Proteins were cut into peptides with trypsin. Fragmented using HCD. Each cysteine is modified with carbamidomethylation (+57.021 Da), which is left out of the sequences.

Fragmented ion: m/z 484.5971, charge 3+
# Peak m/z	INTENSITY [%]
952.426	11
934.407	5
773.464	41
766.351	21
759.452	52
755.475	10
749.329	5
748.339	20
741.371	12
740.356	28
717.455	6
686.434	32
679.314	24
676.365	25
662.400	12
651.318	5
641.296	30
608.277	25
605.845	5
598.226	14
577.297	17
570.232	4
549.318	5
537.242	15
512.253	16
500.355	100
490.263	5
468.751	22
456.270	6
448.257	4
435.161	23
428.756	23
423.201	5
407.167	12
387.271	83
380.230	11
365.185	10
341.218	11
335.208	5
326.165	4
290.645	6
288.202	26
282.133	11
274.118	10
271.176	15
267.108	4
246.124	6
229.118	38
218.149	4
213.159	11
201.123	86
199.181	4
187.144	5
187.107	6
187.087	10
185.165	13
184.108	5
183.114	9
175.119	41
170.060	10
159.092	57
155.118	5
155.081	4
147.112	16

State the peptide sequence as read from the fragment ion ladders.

Precursor m/z = 484.5971, charge = 3+, neutral mass = 1450.769 Da.

y ions in order from the C-terminus, measured from water plus a proton (19.018):
y1 175.119: +156.101 = R
y2 288.202: +113.083 = L/I
y3 387.271: +99.069 = V
y4 500.355: +113.084 = L/I
y5 686.434: +186.079 = W
y6 773.464: +87.030 = S
Delta mass, final y ion to intact peptide (MH+): 678.31 = an unassigned stretch

b ladder from the N-terminus, baseline proton = 1.007:
b(n) 423.201: +422.194 = an unassigned stretch
b(n) 537.242: +114.041 = N
b(n) 608.277: +71.035 = A
b(n) 679.314: +71.037 = A
b(n) 766.351: +87.037 = S
b(n) 952.426: +186.075 = W

Partial sequence: <gap 422.194>NAASWLVLR. Mass does not tell L from I, so L stands for either.

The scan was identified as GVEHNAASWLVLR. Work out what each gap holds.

422.194: GVEH, 422.191 by calculation
Peptide mass: 1450.768 Da (calculated).

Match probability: 99%
Ion assignments: 175.12: y1 | 288.20: y2 | 387.27: y3 | 500.36: y4 | 686.43: y5 | 773.46: y6 | 423.20: b4 | 537.24: b5 | 608.28: b6 | 679.31: b7 | 766.35: b8 | 952.43: b9 | 271.18: y2-NH3 | 335.21: y5-NH3++ | 748.34: b8-H2O | 934.41: b9-H2O | 651.32: a7 | 185.17: int. LV-CO | 201.12: int. VE-CO | 213.16: int. LV | 229.12: int. VE | 246.12: int. SW-CO | 267.11: int. EH | 274.12: int. SW | 159.09: imm W